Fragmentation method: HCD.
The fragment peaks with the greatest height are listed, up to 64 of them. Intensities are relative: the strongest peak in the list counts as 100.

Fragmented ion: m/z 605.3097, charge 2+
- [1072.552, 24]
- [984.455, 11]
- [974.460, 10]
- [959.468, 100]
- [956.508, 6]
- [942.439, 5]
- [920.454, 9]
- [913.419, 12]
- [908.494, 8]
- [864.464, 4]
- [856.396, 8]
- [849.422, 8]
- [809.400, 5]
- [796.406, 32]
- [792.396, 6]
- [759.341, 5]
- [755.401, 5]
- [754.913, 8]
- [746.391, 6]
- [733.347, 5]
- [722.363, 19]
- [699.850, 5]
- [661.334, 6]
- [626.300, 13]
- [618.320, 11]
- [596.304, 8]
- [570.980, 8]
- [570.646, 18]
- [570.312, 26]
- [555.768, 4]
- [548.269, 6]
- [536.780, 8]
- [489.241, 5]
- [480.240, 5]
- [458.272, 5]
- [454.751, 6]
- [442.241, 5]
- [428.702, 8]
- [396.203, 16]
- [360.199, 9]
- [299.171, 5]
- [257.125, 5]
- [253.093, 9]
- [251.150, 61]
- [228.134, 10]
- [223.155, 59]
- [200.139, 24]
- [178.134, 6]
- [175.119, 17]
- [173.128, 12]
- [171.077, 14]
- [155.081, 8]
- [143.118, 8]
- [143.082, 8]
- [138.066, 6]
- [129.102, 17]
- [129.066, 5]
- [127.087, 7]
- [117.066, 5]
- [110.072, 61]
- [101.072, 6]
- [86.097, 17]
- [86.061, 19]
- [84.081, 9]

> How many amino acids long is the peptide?
10 amino acid residues.

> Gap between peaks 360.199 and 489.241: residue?
A gap of 129.042 fits glutamate (E), residue mass 129.043.

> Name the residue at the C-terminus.
That is arginine (R).

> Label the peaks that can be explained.
86.10  L/I immonium
101.07  Q immonium
110.07  H immonium
175.12  y1
223.16  a2
251.15  b2
360.20  y3
396.20  b3-H2O
480.24  y8++
489.24  y4
536.78  y9++
596.30  prec-H2O++
626.30  y5
722.36  y6-NH3
796.41  y7
942.44  y8-NH3
959.47  y8
1072.55  y9

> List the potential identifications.
HLYGLHEGQR
How sure: near certain, 99%

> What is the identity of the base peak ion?
m/z 959.468 is due to y8, that is, the last 8 residues (YGLHEGQR), charge 1+.